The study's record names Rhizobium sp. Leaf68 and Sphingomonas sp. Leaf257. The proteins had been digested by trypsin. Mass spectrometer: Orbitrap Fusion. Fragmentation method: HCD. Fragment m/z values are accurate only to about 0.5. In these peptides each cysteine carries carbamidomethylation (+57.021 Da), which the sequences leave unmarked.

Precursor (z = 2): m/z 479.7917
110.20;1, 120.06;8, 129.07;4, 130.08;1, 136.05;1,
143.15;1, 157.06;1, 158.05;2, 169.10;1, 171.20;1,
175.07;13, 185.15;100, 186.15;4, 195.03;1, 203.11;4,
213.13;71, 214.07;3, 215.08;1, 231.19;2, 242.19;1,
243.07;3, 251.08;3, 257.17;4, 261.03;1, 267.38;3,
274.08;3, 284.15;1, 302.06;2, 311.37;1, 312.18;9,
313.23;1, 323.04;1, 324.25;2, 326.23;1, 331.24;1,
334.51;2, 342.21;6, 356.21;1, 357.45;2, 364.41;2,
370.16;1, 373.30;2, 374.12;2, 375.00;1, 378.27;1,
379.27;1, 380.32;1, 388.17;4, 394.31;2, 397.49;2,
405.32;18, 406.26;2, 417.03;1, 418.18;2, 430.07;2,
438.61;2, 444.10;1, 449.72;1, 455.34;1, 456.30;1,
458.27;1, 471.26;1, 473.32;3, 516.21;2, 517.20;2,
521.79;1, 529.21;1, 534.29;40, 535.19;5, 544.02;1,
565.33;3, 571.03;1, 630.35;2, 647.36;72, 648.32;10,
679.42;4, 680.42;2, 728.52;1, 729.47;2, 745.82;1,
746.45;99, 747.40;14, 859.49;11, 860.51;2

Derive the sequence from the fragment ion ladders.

Precursor record: m/z 479.7917 | charge 2+ | neutral mass 957.569 Da.

For the y series, read from the C-terminus and start from water plus a proton (19.018):
y1 175.07: +156.05 = R
y2 274.08: +99.01 = V
y3 405.32: +131.24 = M
y4 534.29: +128.97 = E
y5 647.36: +113.07 = L/I
y6 746.45: +99.09 = V
y7 859.49: +113.04 = L/I
What remains between the final y ion and the whole peptide (MH+)? 99.09 = V

b ladder, starting at 1.007 for a proton, read from the N-terminus:
b2 213.13: +212.12 = a gap (could be D + P, or L/I + V, in either order)
b3 312.18: +99.05 = V

Match: VLVLEMVR, calculated mass 957.568 Da. The ladders do not distinguish L from I.

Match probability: 99%
Ion assignments: 175.07 = y1, 274.08 = y2, 405.32 = y3, 534.29 = y4, 647.36 = y5, 324.25 = y5^2, 746.45 = y6, 859.49 = y7, 213.13 = b2, 312.18 = b3, 158.05 = y1-NH3, 257.17 = y2-NH3, 388.17 = y3-NH3, 516.21 = y4-H2O, 729.47 = y6-NH3, 185.15 = a2, 406.26 = y3 isotope, 535.19 = y4 isotope, 648.32 = y5 isotope, 747.40 = y6 isotope, 860.51 = y7 isotope